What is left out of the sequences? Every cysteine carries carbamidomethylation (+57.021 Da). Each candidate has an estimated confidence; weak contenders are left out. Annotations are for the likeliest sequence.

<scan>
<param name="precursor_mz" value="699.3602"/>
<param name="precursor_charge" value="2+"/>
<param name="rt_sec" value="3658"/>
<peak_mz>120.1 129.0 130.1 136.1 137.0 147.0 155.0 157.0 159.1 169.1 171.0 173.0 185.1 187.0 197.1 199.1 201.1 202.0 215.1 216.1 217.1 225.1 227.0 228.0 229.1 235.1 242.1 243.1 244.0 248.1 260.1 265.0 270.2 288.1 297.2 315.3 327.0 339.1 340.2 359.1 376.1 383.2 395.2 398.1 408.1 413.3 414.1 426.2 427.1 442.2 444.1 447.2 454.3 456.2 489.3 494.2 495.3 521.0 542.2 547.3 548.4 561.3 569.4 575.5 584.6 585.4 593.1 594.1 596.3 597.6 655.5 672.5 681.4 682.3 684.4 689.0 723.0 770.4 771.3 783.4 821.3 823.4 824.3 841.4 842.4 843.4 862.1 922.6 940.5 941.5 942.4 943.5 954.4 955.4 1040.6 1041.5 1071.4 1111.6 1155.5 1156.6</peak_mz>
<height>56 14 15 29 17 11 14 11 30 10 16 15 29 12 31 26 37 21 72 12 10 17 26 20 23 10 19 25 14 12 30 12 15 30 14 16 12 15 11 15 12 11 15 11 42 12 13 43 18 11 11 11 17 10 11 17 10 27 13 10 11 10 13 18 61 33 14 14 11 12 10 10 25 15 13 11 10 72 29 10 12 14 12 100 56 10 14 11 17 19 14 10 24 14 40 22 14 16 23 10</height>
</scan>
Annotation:
y1 +K: 147.0
y2 +T: 248.1
y3 +F: 395.2
y4 +F: 542.2
y6 +PM: 770.4
y7 +A: 841.4
y8 +I: 954.4
y10 +NS: 1155.5
b2 +EI: 243.1
b4 +NS: 444.1
y1-18: 129.0
b2-18: 225.1
b3-18: 339.1
b4-18: 426.2
a2: 215.1
imm. F: 120.1
y6 13C: 771.3
y7 13C: 842.4
y8 13C: 955.4
y10 13C: 1156.6
Proposed sequence: EINSIAPMFFTK (confidence 99%)
Chemical formula: C65H100N14O18S; Monoisotopic mass: 1396.7061 Da; Mass error: -0.2 ppm; Cleavages seen: 8 of 11; From protein: Zinc-regulated GTPase metalloprotein activator 1 (ZNG1, P53729); Measured neutral mass: 1396.706 Da

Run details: Sampled organism(s): Saccharomyces cerevisiae. Sample conditions: material: chromatin fraction. Digestion: trypsin. Acquired on Orbitrap Fusion with HCD. MS2 resolution: low (0.5 m/z tolerance).